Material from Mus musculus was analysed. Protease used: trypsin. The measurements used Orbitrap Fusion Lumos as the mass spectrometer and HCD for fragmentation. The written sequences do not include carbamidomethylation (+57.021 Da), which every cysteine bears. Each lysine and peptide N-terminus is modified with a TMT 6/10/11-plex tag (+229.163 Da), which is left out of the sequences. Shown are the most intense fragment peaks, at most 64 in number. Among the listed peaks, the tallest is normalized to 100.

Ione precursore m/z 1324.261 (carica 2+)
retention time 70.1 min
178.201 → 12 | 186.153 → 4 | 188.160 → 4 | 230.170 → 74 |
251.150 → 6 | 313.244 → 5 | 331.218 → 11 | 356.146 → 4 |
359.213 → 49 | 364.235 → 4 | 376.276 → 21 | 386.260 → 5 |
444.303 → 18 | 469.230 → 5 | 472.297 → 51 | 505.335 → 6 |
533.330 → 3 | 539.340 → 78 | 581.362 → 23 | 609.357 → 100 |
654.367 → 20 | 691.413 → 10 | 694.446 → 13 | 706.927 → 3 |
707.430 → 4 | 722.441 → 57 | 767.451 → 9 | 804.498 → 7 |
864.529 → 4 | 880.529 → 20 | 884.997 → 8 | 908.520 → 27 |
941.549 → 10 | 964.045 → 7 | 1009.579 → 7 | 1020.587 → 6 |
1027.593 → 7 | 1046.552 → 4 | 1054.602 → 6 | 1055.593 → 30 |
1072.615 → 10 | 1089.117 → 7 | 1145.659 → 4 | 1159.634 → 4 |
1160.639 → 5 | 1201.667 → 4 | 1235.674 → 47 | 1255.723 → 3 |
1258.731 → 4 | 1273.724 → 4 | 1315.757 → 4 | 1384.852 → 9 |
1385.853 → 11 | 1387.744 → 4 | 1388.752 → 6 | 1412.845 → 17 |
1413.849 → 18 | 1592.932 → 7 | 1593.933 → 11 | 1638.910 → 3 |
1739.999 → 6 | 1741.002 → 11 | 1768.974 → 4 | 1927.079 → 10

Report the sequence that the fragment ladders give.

Given a precursor m/z of 1324.261 and a charge of 2+, the neutral mass equals 2646.507 Da.

y ladder from the C-terminus, baseline water + proton = 19.018:
y1 376.276: +357.258 = K(+229.16)
y2 539.340: +163.064 = Y
y3 654.367: +115.027 = D
y4 767.451: +113.084 = L/I
y5 880.529: +113.078 = L/I
y6 1009.579: +129.050 = E
y8 1235.674: +226.095 = a gap that may be E + P (this step gives no order)
y9 1592.932: +357.258 = K(+229.16)
y10 1739.999: +147.067 = F
From the last y ion up to MH+: 907.52 = residues not identified by this step

From a start of one proton (1.007), the b ions read from the N-terminal end:
b1 359.213: +358.206 = E with the terminal +229.16
b2 472.297: +113.084 = L/I
b3 609.357: +137.060 = H
b4 722.441: +113.084 = L/I
b5 908.520: +186.079 = W
b6 1055.593: +147.073 = F
b7 1412.845: +357.252 = K(+229.16)

Reading, N- to C-terminus: ELHLWFK{226.095}ELLDYK (unresolved stretches are given as masses). I and L are not distinguished.

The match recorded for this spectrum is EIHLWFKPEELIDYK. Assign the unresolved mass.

PE accounts for the 226.095 gap (calc. 226.095).
Its calculated mass is 2646.503 Da, and the precursor gives 2646.507.

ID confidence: 99%
Fragment matches: y1 at 376.276, y2 at 539.340, y3 at 654.367, y4 at 767.451, y5 at 880.529, y6 at 1009.579, y8 at 1235.674, y9 at 1592.932, y10 at 1739.999, b1 at 359.213, b2 at 472.297, b3 at 609.357, b4 at 722.441, b5 at 908.520, b6 at 1055.593, b7 at 1412.845, b7^2+ at 706.927, a1 at 331.218, a2 at 444.303, a3 at 581.362, a4 at 694.446, a6 at 1027.593, a7 at 1384.852, precursor-17^2+ at 1315.757, IH internal at 251.150, PEE internal at 356.146, IHL internal at 364.235, PEEL internal at 469.230, FK internal at 505.335, WFK internal at 691.413, LWFK internal at 804.498, intact tag at 230.170, b7^2+ M+1 at 707.430, a7 M+1 at 1385.853, b7 M+1 at 1413.849, y9 M+1 at 1593.933, y10 M+1 at 1741.002